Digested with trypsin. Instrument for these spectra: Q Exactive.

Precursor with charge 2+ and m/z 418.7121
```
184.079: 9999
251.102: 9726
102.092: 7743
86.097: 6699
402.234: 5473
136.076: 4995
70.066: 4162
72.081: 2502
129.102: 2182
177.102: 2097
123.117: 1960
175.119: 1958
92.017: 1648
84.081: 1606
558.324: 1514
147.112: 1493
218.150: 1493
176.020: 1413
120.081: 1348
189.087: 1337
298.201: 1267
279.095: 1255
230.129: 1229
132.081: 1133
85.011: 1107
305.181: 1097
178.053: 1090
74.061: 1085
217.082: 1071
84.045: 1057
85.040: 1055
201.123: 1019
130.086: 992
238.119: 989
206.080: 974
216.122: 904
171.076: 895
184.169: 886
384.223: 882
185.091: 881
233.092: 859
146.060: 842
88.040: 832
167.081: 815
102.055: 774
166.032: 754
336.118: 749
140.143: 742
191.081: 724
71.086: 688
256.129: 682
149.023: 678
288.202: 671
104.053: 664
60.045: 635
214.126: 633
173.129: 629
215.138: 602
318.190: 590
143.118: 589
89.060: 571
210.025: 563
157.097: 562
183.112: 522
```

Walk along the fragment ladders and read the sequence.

Given a precursor m/z of 418.7121 and a charge of 2+, the neutral mass equals 835.410 Da.

y-ion series, C-terminus onward, starting at 19.018 (water plus a proton):
y1 147.112: +128.094 = K
y2 218.150: +71.038 = A
y3 305.181: +87.031 = S
y4 402.234: +97.053 = P
y ion 558.324: +156.090 = a gap that may be R, or G + V (this step gives no order)
From the last y ion to the intact peptide (MH+): 278.09 = a gap that may be D + Y, or F + M, or M + M(+15.99) (this step gives no order)

The b series is read from the N-terminus and starts from a proton (1.007):
b2 279.095: +278.088 = a gap that may be D + Y, or M + M(+15.99) (this step gives no order)
b3 336.118: +57.023 = G

Between the cleavages of b 336.118 and y 402.234, by the precursor mass: 99.07 = V

From these steps alone: [278.088 Da]GVPSAK.

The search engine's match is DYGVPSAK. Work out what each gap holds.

The gap of 278.088 is DY, calculated 278.090.
Peptide mass: 835.408 Da (calculated).

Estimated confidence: 0.99
Peak identities: 251.102 a2; 402.234 y4; 136.076 Imm-Y; 70.066 Imm-P; 72.081 Imm-V; 129.102 y1-H2O; 84.081 Imm-K-NH3; 558.324 y6; 147.112 y1; 218.150 y2; 279.095 b2; 305.181 y3; 201.123 y2-NH3; 130.086 y1-NH3; 238.119 PSA-H2O internal; 384.223 y4-H2O; 88.040 a1; 336.118 b3; 256.129 PSA internal; 60.045 Imm-S